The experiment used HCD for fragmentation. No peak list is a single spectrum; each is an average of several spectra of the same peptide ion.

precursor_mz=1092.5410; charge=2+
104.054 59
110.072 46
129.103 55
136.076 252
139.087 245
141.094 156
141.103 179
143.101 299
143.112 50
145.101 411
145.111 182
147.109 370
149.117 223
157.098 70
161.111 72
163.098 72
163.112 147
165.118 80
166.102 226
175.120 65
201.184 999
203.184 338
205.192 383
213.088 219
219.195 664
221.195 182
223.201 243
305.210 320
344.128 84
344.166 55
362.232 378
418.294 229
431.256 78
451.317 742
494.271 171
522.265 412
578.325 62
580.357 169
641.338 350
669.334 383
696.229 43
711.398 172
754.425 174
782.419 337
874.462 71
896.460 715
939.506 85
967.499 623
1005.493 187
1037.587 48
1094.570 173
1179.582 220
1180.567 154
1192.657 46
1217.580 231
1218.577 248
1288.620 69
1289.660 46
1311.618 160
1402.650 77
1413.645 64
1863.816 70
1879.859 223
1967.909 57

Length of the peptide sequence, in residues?
The peptide has 13 residues.

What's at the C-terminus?
Lysine, written K.

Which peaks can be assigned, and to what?
451.317 y1 +K[iTRAQ8plex]
580.357 y2 +E
711.398 y3 +M
874.462 y4 +Y
1005.493 y5 +M
1217.580 y7 +PD
1288.620 y8 +A
1402.650 y9 +N
362.232 b1 +[iTRAQ8plex]-G
522.265 b2 +C[Carbamidomethyl]
669.334 b3 +F
782.419 b4 +L
896.460 b5 +N
967.499 b6 +A
1179.582 b8 +PD
494.271 a2
641.338 a3
754.425 a4
939.506 a6
213.088 int(PD)
344.128 int(PDM)
104.054 Imm-M
136.076 Imm-Y
305.210 intact tag
1180.567 b8 13C
1218.577 y7 13C

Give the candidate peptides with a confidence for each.
[iTRAQ8plex]-GC[Carbamidomethyl]FLNAPDMYMEK[iTRAQ8plex] (firm)

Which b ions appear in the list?
b1, b2, b3, b4, b5, b6 and b8.

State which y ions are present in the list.
y1, y2, y3, y4, y5, y7, y8 and y9.

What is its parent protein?
Fructose-1,6-bisphosphatase 1 class 2 (glpX, P0A9C9), residues 110 to 122.